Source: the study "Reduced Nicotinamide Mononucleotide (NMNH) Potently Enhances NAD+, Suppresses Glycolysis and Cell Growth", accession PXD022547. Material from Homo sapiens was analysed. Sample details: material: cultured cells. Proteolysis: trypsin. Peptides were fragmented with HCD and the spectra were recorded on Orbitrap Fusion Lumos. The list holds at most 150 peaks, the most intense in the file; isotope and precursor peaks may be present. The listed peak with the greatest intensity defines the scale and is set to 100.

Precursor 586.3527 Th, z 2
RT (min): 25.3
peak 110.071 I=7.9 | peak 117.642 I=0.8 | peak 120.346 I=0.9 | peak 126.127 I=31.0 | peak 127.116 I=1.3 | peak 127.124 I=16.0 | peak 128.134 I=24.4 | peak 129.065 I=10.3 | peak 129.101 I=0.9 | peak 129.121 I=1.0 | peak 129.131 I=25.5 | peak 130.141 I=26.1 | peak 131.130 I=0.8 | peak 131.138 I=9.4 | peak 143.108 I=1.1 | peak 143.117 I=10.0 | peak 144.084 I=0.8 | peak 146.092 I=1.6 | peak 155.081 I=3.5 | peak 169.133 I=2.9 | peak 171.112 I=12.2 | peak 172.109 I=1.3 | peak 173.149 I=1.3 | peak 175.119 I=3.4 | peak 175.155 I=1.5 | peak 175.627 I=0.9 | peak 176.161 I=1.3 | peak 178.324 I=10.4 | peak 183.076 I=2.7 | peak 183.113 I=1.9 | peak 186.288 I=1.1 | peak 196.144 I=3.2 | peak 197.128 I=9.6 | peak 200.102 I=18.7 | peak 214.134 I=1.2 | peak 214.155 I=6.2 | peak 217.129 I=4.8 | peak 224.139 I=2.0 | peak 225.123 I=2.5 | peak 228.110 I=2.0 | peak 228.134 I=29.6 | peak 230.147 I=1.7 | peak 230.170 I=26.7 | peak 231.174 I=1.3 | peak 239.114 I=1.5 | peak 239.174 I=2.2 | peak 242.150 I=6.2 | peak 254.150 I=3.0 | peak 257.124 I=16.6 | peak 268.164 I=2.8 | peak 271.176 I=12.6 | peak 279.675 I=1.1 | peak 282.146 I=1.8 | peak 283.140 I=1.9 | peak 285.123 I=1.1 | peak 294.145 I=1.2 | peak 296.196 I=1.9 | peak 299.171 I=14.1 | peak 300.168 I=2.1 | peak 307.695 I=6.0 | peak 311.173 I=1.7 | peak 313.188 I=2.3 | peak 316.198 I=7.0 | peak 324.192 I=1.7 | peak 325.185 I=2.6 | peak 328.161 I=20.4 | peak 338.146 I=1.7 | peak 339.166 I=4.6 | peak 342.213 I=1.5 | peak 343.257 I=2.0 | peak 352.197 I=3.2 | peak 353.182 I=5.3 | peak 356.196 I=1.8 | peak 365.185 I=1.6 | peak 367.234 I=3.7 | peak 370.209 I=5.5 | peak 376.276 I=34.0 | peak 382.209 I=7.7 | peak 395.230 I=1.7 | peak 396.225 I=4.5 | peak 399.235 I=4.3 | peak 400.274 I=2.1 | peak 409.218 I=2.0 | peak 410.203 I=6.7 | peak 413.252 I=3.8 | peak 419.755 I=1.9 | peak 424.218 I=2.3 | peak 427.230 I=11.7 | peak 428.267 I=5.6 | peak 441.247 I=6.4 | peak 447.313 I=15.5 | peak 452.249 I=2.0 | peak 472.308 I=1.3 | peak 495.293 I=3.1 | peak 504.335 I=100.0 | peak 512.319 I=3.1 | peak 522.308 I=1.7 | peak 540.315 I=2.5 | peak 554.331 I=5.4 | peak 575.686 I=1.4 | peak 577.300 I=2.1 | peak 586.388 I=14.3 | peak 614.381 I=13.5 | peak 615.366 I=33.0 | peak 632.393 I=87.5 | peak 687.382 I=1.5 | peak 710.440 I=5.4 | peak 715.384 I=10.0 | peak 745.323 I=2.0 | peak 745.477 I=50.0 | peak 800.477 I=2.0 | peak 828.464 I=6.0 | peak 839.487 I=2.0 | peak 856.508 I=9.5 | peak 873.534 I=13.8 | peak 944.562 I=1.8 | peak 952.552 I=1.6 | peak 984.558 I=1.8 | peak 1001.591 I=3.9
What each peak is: y1 +K[TMT6plex] (376.276), y2 +A (447.313), y3 +G (504.335), y4 +Q (632.393), y5 +I (745.477), y6 +Q (873.534), y8 +GA (1001.591), b2 +VA (171.112), b3 +G (228.134), b4 +A (299.171), b5 +Q (427.230), b6 +I (540.315), y4-H2O (614.381), y4-NH3 (615.366), y6-NH3 (856.508), y8-NH3 (984.558), b5-H2O (409.218), b5-NH3 (410.203), b6-H2O (522.308), a2 (143.117), a4 (271.176), a5 (399.235), a6 (512.319), int. AG (129.065), int. AQ-CO (172.109), int. AQ (200.102), int. QI-CO (214.155), int. QI (242.150), int. GAQ (257.124), int. AQI (313.188), int. AGAQ (328.161), int. QIQ (370.209), int. AQIQ (441.247), cleaved tag (230.170), reporter (126.127), reporter (127.124), reporter (128.134), reporter (129.131), reporter (130.141), reporter (131.130), reporter (131.138), cleaved tag 13C (231.174)
Assignment: VAGAQIQGAK[TMT6plex] - secure, 99%
Modifications: a TMT 6/10/11-plex tag on K10; Elemental formula: C48[13C]4H91N14[15N]O15; Mass error: -1.3 ppm; Intensity explained: 76%; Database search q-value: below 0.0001; Protein: NAD(P) transhydrogenase, mitochondrial (NNT, Q13423); Residues: 108-117; Species: Homo sapiens